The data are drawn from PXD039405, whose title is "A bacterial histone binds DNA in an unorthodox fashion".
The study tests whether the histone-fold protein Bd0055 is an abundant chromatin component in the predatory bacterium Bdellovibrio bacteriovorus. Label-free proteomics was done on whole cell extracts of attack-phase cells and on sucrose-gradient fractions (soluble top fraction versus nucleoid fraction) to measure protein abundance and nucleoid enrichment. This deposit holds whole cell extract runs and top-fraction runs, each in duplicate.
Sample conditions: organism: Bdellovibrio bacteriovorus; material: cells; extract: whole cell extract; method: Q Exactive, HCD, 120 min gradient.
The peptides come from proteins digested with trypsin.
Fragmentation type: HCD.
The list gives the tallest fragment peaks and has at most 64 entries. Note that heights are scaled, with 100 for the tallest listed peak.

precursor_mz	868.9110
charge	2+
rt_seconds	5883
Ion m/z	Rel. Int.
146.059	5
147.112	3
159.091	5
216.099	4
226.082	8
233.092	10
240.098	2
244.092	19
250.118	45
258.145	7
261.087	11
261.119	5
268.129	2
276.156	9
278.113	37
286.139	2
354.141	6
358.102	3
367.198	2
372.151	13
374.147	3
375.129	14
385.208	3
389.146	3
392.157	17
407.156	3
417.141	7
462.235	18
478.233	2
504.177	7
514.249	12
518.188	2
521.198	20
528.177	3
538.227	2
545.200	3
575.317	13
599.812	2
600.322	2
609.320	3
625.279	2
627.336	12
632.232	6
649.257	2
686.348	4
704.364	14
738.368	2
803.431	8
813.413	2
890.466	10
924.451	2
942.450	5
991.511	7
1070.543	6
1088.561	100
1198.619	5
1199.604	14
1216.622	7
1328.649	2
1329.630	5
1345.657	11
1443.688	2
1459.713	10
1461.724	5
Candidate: NYNEQPTSVELWEK - 99%
Modified residues: none
Molecular formula: C77H113N19O27
Monoisotopic mass: 1735.8053 Da
Precursor error: +1.2 ppm
Share of listed intensity explained: 87%
Backbone bonds with an ion: 12 of 13
Protein match: LysM domain-containing protein (B9G79_06905, A0A1Z3N772)
Marked peaks:
y(1)	147.112
y(2)	276.156
y(3)	462.235
y(4)	575.317
y(5)	704.364
y(6)	803.431
y(7)	890.466
y(8)	991.511
y(9)	1088.561
y(10)	1216.622
y(11)	1345.657
y(12)	1459.713
b(2)	278.113
b(3)	392.157
b(4)	521.198
b(5)	649.257
y(2)-H2O	258.145
y(5)-H2O	686.348
y(9)-H2O	1070.543
y(10)-H2O	1198.619
y(10)-NH3	1199.604
y(10)-H2O++	599.812
y(11)-NH3	1328.649
b(2)-NH3	261.087
b(3)-H2O	374.147
b(3)-NH3	375.129
b(4)-NH3	504.177
b(5)-NH3	632.232
a(2)	250.118
int(NE-CO)	216.099
int(NE-H2O)	226.082
int(NE)	244.092
int(PTS-H2O)	268.129
int(PTS)	286.139
int(NEQ-H2O)	354.141
int(NEQ)	372.151
int(PTSV)	385.208
int(YNE-H2O)	389.146
int(YNE)	407.156
int(PTSVE)	514.249
int(PTSVEL)	627.336
W immonium	159.091